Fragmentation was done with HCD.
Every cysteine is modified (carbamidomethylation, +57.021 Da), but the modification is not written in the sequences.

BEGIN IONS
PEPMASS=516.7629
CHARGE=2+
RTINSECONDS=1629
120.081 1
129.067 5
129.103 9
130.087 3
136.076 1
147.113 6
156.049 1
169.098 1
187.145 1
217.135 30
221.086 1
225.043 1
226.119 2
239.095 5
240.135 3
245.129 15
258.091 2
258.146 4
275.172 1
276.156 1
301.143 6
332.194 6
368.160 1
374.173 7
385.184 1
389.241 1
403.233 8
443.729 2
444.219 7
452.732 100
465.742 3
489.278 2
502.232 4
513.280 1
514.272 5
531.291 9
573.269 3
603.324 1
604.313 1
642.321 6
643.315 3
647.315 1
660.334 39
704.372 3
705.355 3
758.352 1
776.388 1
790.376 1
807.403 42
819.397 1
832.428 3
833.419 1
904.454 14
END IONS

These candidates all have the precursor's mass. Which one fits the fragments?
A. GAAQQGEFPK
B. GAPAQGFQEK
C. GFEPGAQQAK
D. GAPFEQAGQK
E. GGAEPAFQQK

D, peptide GAPFEQAGQK.

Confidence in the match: near certain, 99%
Peak identities: Imm-F 120.081 | b2 129.067 | y1-H2O 129.103 | y1-NH3 130.087 | y1 147.113 | internal AP 169.098 | internal PF-CO 217.135 | b3 226.119 | internal PF 245.129 | y2-NH3 258.146 | y2 275.172 | y3 332.194 | internal PFE 374.173 | internal QAGQ 385.184 | y4 403.233 | y8-H2O^2 443.729 | y8-NH3^2 444.219 | y8^2 452.732 | b5 502.232 | y5 531.291 | internal PFEQA 573.269 | y6-H2O 642.321 | y6 660.334 | b8 758.352 | y7-NH3 790.376 | y7 807.403 | y8 904.454